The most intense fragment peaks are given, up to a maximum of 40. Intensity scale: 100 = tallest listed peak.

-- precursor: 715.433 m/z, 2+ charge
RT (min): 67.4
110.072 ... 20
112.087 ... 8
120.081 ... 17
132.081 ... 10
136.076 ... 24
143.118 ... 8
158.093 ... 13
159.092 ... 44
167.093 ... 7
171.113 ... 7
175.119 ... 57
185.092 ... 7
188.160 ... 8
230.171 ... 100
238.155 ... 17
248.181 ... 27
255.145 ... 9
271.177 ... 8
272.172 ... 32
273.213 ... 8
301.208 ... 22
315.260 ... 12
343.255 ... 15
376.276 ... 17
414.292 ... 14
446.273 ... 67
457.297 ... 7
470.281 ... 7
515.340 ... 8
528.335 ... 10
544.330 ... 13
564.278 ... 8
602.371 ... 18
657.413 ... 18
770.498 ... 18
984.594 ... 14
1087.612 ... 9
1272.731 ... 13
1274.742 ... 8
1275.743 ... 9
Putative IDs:
1. [TMT6plex]-LNSLLVDGTIR, 0.99
Modified residues: a TMT 6/10/11-plex tag on the N-terminus
Formula: C60[13C]4H113N16[15N]O19
Monoisotopic mass: 1428.8503 Da
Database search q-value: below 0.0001
Residues whose order the peaks leave open: V6-D7, G8-I10
Labelled peaks:
110.072 ... 20 <none>
112.087 ... 8 <immonium R-17>
120.081 ... 17 <none>
132.081 ... 10 <none>
136.076 ... 24 <none>
143.118 ... 8 <none>
158.093 ... 13 <y1-17>
159.092 ... 44 <none>
167.093 ... 7 <none>
171.113 ... 7 <none>
175.119 ... 57 <y1>
185.092 ... 7 <none>
188.160 ... 8 <none>
230.171 ... 100 <tag ion>
238.155 ... 17 <none>
248.181 ... 27 <none>
255.145 ... 9 <none>
271.177 ... 8 <y2-17>
272.172 ... 32 <none>
273.213 ... 8 <none>
301.208 ... 22 <none>
315.260 ... 12 <a1>
343.255 ... 15 <b1>
376.276 ... 17 <none>
414.292 ... 14 <none>
446.273 ... 67 <y4>
457.297 ... 7 <b2>
470.281 ... 7 <none>
515.340 ... 8 <none>
528.335 ... 10 <none>
544.330 ... 13 <b3>
564.278 ... 8 <none>
602.371 ... 18 <none>
657.413 ... 18 <b4>
770.498 ... 18 <b5>
984.594 ... 14 <b7>
1087.612 ... 9 <y10>
1272.731 ... 13 <none>
1274.742 ... 8 <none>
1275.743 ... 9 <none>

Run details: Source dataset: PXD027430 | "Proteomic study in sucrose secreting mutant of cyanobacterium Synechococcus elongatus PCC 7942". Sample organism: Synechococcus elongatus PCC 7942 = FACHB-805. Proteomic analysis of a Synechococcus elongatus PCC 7942 strain engineered for inducible sucrose secretion, to see how sucrose export changes the proteome. Samples were TMT-labelled and pooled, so the single run holds several conditions mixed together. Protein pellets digested with trypsin in ammonium bicarbonate/trifluoroethanol after TCEP/iodoacetamide; C18 StageTip cleanup; TMT labelling, pooled, SepPak cleanup; nanoLC C18 125 min gradient; Q Exactive HF-X, top-10 HCD. Experimental condition: strain: PCC 7942. Proteolytic enzyme: trypsin.